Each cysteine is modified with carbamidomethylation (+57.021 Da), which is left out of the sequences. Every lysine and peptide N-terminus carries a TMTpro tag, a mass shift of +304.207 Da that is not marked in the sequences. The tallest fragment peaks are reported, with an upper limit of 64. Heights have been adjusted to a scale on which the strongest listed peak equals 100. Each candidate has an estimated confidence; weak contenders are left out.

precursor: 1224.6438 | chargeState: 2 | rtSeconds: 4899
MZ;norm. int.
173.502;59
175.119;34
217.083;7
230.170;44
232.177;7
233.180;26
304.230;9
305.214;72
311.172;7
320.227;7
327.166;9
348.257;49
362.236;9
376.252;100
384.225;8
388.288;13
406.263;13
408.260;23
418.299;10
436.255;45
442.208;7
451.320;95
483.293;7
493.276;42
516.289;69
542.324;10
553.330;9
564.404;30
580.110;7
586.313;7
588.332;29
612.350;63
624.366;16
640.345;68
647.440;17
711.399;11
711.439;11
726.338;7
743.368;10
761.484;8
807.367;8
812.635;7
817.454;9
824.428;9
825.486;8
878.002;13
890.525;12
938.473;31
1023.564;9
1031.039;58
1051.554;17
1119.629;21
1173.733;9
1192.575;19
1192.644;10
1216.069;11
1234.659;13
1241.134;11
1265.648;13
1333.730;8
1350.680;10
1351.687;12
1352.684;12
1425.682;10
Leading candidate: MGFPSNIVDSAAENM[Oxidation]IK (prob. 0.99)
Modifications: oxidation on M15 | Chemical formula: C94[13C]14H176N22[15N]4O33S2 | Precursor mass error: +1.8 ppm | Matched intensity: 45% | Cleavages seen: 12 of 16 | Neutral mass: 2447.273 Da
Peak annotations: 451.320 y1, 564.404 y2, 711.439 y3, 825.486 y4, 436.255 b1, 493.276 b2, 640.345 b3, 824.428 b5, 938.473 b6, 1051.554 b7, 1265.648 b9, 1352.684 b10, 647.440 y3-64, 761.484 y4-64, 890.525 y5-64, 1119.629 y8-64, 1234.659 y9-64, 1333.730 y10-64, 408.260 a1, 612.350 a3, 1023.564 a7, 1192.644 parent-64^2, 305.214 tag ion

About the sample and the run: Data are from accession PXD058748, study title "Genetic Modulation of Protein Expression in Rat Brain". Species: Rattus norvegicus. Conditions of this sample: material: whole brain. Digestion enzyme: trypsin. Acquisition details: instrument Orbitrap Fusion, fragmentation HCD.